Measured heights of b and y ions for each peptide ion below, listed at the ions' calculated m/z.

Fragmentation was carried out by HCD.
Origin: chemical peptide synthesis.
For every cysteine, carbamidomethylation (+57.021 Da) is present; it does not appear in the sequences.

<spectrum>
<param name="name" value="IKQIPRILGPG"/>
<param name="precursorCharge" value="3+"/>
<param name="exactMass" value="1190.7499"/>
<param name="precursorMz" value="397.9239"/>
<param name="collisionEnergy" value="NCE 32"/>
<peakList>
  <Peak mz="173.092" intensity="100" label="y2+"/>
  <Peak mz="230.114" intensity="17" label="y3+"/>
  <Peak mz="242.186" intensity="30" label="b2+"/>
  <Peak mz="368.745" intensity="35" label="b6++"/>
  <Peak mz="370.245" intensity="31" label="b3+"/>
  <Peak mz="425.287" intensity="21" label="b7++"/>
  <Peak mz="481.829" intensity="5" label="b8++"/>
  <Peak mz="483.329" intensity="6" label="b4+"/>
  <Peak mz="510.340" intensity="19" label="b9++"/>
  <Peak mz="580.382" intensity="19" label="b5+"/>
  <Peak mz="612.383" intensity="2" label="y6+"/>
  <Peak mz="709.436" intensity="18" label="y7+"/>
  <Peak mz="736.483" intensity="11" label="b6+"/>
  <Peak mz="822.520" intensity="5" label="y8+"/>
  <Peak mz="849.567" intensity="8" label="b7+"/>
</peakList>
</spectrum>

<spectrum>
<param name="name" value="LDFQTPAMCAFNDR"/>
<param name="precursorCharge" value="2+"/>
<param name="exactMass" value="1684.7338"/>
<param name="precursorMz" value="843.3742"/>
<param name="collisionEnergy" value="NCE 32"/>
<peakList>
  <Peak mz="175.119" intensity="13" label="y1+"/>
  <Peak mz="229.118" intensity="10" label="b2+"/>
  <Peak mz="290.146" intensity="1" label="y2+"/>
  <Peak mz="376.187" intensity="4" label="b3+"/>
  <Peak mz="404.189" intensity="4" label="y3+"/>
  <Peak mz="504.245" intensity="2" label="b4+"/>
  <Peak mz="541.231" intensity="7" label="y9++"/>
  <Peak mz="551.257" intensity="4" label="y4+"/>
  <Peak mz="591.755" intensity="2" label="y10++"/>
  <Peak mz="605.293" intensity="4" label="b5+"/>
  <Peak mz="622.294" intensity="7" label="y5+"/>
  <Peak mz="782.325" intensity="11" label="y6+"/>
  <Peak mz="913.365" intensity="10" label="y7+"/>
  <Peak mz="984.403" intensity="8" label="y8+"/>
  <Peak mz="1081.455" intensity="100" label="y9+"/>
  <Peak mz="1182.503" intensity="23" label="y10+"/>
  <Peak mz="1310.562" intensity="4" label="y11+"/>
  <Peak mz="1457.630" intensity="2" label="y12+"/>
</peakList>
</spectrum>

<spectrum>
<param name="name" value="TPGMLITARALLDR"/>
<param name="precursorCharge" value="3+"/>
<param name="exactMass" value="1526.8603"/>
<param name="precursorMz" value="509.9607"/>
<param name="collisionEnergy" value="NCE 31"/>
<peakList>
  <Peak mz="175.119" intensity="14" label="y1+"/>
  <Peak mz="199.108" intensity="8" label="b2+"/>
  <Peak mz="256.129" intensity="4" label="b3+"/>
  <Peak mz="290.146" intensity="1" label="y2+"/>
  <Peak mz="387.170" intensity="1" label="b4+"/>
  <Peak mz="403.230" intensity="1" label="y3+"/>
  <Peak mz="407.748" intensity="3" label="y7++"/>
  <Peak mz="458.272" intensity="7" label="y8++"/>
  <Peak mz="500.254" intensity="1" label="b5+"/>
  <Peak mz="514.814" intensity="21" label="y9++"/>
  <Peak mz="516.314" intensity="1" label="y4+"/>
  <Peak mz="571.356" intensity="30" label="y10++"/>
  <Peak mz="587.351" intensity="2" label="y5+"/>
  <Peak mz="636.876" intensity="22" label="y11++"/>
  <Peak mz="665.387" intensity="100" label="y12++"/>
  <Peak mz="713.914" intensity="21" label="y13++"/>
</peakList>
</spectrum>

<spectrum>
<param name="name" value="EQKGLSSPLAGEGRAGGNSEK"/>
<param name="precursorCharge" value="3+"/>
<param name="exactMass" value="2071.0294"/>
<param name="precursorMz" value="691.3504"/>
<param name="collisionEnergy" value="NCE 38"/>
<peakList>
  <Peak mz="147.113" intensity="42" label="y1+"/>
  <Peak mz="258.108" intensity="17" label="b2+"/>
  <Peak mz="276.155" intensity="9" label="y2+"/>
  <Peak mz="363.187" intensity="6" label="y3+"/>
  <Peak mz="438.220" intensity="9" label="y9++"/>
  <Peak mz="443.225" intensity="12" label="b4+"/>
  <Peak mz="477.230" intensity="5" label="y4+"/>
  <Peak mz="531.252" intensity="10" label="y11++"/>
  <Peak mz="566.771" intensity="17" label="y12++"/>
  <Peak mz="591.273" intensity="8" label="y6+"/>
  <Peak mz="623.313" intensity="12" label="y13++"/>
  <Peak mz="662.310" intensity="11" label="y7+"/>
  <Peak mz="671.839" intensity="100" label="y14++"/>
  <Peak mz="715.355" intensity="43" label="y15++"/>
  <Peak mz="730.373" intensity="4" label="b7+"/>
  <Peak mz="758.871" intensity="44" label="y16++"/>
  <Peak mz="815.413" intensity="17" label="y17++"/>
  <Peak mz="843.924" intensity="32" label="y18++"/>
  <Peak mz="875.433" intensity="23" label="y9+"/>
  <Peak mz="907.971" intensity="22" label="y19++"/>
  <Peak mz="1004.476" intensity="11" label="y10+"/>
  <Peak mz="1061.497" intensity="63" label="y11+"/>
  <Peak mz="1132.534" intensity="54" label="y12+"/>
  <Peak mz="1245.618" intensity="21" label="y13+"/>
  <Peak mz="1342.671" intensity="45" label="y14+"/>
  <Peak mz="1516.735" intensity="7" label="y16+"/>
</peakList>
</spectrum>

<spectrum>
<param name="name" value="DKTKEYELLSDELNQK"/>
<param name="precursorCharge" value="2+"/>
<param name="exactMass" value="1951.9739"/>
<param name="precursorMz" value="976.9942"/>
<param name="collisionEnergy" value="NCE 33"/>
<peakList>
  <Peak mz="147.113" intensity="22" label="y1+"/>
  <Peak mz="244.129" intensity="62" label="b2+"/>
  <Peak mz="275.171" intensity="39" label="y2+"/>
  <Peak mz="345.177" intensity="56" label="b3+"/>
  <Peak mz="389.214" intensity="100" label="y3+"/>
  <Peak mz="473.272" intensity="36" label="b4+"/>
  <Peak mz="502.298" intensity="51" label="y4+"/>
  <Peak mz="504.256" intensity="4" label="b8++"/>
  <Peak mz="530.288" intensity="6" label="y9++"/>
  <Peak mz="602.314" intensity="38" label="b5+"/>
  <Peak mz="604.314" intensity="4" label="b10++"/>
  <Peak mz="631.341" intensity="55" label="y5+"/>
  <Peak mz="661.827" intensity="7" label="b11++"/>
  <Peak mz="726.349" intensity="10" label="b12++"/>
  <Peak mz="746.368" intensity="30" label="y6+"/>
  <Peak mz="765.378" intensity="29" label="b6+"/>
  <Peak mz="804.909" intensity="19" label="y13++"/>
  <Peak mz="833.400" intensity="86" label="y7+"/>
  <Peak mz="839.912" intensity="3" label="b14++"/>
  <Peak mz="855.433" intensity="13" label="y14++"/>
  <Peak mz="894.420" intensity="36" label="b7+"/>
  <Peak mz="903.941" intensity="5" label="b15++"/>
  <Peak mz="919.481" intensity="17" label="y15++"/>
  <Peak mz="946.484" intensity="59" label="y8+"/>
  <Peak mz="1007.504" intensity="40" label="b8+"/>
  <Peak mz="1059.568" intensity="45" label="y9+"/>
  <Peak mz="1120.589" intensity="38" label="b9+"/>
  <Peak mz="1188.611" intensity="36" label="y10+"/>
  <Peak mz="1207.620" intensity="9" label="b10+"/>
  <Peak mz="1322.647" intensity="15" label="b11+"/>
  <Peak mz="1351.674" intensity="48" label="y11+"/>
  <Peak mz="1451.690" intensity="13" label="b12+"/>
  <Peak mz="1480.717" intensity="30" label="y12+"/>
  <Peak mz="1564.774" intensity="8" label="b13+"/>
  <Peak mz="1608.812" intensity="11" label="y13+"/>
  <Peak mz="1678.817" intensity="5" label="b14+"/>
  <Peak mz="1709.859" intensity="4" label="y14+"/>
</peakList>
</spectrum>

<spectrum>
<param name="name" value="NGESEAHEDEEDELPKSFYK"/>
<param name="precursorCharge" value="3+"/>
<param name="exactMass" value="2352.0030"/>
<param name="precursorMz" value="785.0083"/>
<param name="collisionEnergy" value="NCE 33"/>
<peakList>
  <Peak mz="147.113" intensity="22" label="y1+"/>
  <Peak mz="172.072" intensity="20" label="b2+"/>
  <Peak mz="301.114" intensity="22" label="b3+"/>
  <Peak mz="310.176" intensity="14" label="y2+"/>
  <Peak mz="385.216" intensity="27" label="y6++"/>
  <Peak mz="441.758" intensity="4" label="y7++"/>
  <Peak mz="457.245" intensity="9" label="y3+"/>
  <Peak mz="544.277" intensity="27" label="y4+"/>
  <Peak mz="563.793" intensity="4" label="y9++"/>
  <Peak mz="671.737" intensity="5" label="b12++"/>
  <Peak mz="672.372" intensity="9" label="y5+"/>
  <Peak mz="692.835" intensity="4" label="y11++"/>
  <Peak mz="769.424" intensity="100" label="y6+"/>
  <Peak mz="883.399" intensity="18" label="y14++"/>
  <Peak mz="918.918" intensity="7" label="y15++"/>
  <Peak mz="1011.551" intensity="6" label="y8+"/>
  <Peak mz="1026.955" intensity="10" label="y17++"/>
  <Peak mz="1091.477" intensity="5" label="y18++"/>
  <Peak mz="1098.397" intensity="5" label="b10+"/>
  <Peak mz="1119.987" intensity="6" label="y19++"/>
  <Peak mz="1126.578" intensity="8" label="y9+"/>
  <Peak mz="1342.467" intensity="8" label="b12+"/>
  <Peak mz="1384.663" intensity="5" label="y11+"/>
  <Peak mz="1471.509" intensity="12" label="b13+"/>
  <Peak mz="1499.690" intensity="5" label="y12+"/>
  <Peak mz="1584.593" intensity="5" label="b14+"/>
  <Peak mz="1628.733" intensity="6" label="y13+"/>
</peakList>
</spectrum>